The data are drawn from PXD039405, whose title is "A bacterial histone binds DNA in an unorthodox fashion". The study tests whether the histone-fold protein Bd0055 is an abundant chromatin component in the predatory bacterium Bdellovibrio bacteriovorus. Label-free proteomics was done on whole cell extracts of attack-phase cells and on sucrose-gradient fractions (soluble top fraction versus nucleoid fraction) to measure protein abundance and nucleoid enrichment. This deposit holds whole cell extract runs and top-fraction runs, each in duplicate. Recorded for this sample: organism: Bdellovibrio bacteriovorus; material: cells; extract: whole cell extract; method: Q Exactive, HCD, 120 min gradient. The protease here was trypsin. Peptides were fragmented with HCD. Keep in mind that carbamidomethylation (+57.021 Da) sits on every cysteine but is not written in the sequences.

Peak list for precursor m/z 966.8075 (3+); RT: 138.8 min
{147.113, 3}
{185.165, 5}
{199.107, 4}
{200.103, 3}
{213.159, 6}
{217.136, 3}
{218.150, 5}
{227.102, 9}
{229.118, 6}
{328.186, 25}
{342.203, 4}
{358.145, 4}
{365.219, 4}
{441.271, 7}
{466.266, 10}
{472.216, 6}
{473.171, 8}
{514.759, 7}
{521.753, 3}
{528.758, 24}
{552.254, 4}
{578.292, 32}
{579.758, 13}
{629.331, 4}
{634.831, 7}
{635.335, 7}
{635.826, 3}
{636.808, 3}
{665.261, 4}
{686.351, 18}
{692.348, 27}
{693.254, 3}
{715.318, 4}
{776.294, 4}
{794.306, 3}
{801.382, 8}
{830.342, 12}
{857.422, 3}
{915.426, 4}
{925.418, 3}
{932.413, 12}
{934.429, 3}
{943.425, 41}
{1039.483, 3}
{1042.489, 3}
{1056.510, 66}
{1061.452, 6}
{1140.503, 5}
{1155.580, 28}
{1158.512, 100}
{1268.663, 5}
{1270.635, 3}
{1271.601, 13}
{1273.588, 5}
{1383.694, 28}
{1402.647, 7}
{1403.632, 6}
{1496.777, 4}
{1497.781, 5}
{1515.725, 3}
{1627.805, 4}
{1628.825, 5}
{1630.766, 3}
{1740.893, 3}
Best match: AQTNHYDIIVLDLMLPEMDGYTFAK (secure, 99%)
Modifications: none | Calculated monoisotopic mass: 2897.3980 Da | Error: +0.9 ppm | Matched intensity: 92% | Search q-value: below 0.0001 | Source protein: DNA-binding response regulator (B9G79_02500, A0A1Z3N4W0) | Location: 40-64 | Species: Bdellovibrio bacteriovorus | Residues the ladder does not order: A1-Q2, T3-H5
Explained peaks: 1158.512 -> y10 | 1056.510 -> b9 | 943.425 -> b8 | 578.292 -> b10^2 | 1155.580 -> b10 | 1383.694 -> b12 | 692.348 -> b12^2 | 328.186 -> int(VLD) | 528.758 -> b9^2 | 686.351 -> y6 | 579.758 -> y10^2 | 1271.601 -> y11 | 932.413 -> y8 | 830.342 -> b7 | 466.266 -> y4 | 227.102 -> int(PE) | 801.382 -> y7 | 473.171 -> int(PEMD) | 1402.647 -> y12 | 635.335 -> b11^2 13C | 441.271 -> int(DIIV) | 634.831 -> b11^2 | 1061.452 -> y9 | 472.216 -> b8^2 | 229.118 -> int(DI) | 213.159 -> int(IV) | 1140.503 -> y10-H2O | 1268.663 -> b11 | 185.165 -> int(IV-CO) | 218.150 -> y2 | 1497.781 -> b13 13C | 199.107 -> int(PE-CO) | 1496.777 -> b13 | 629.331 -> y5 | 358.145 -> int(PEM) | 365.219 -> y3 | 342.203 -> int(DII) | 1627.805 -> b14 | 715.318 -> b6 | 552.254 -> b5 | 915.426 -> a8 | 1630.766 -> y14 | 1039.483 -> b9-NH3 | 200.103 -> b2 | 925.418 -> b8-H2O | 147.113 -> y1 | 1740.893 -> b15 | 693.254 -> int(PEMDGY) | 1515.725 -> y13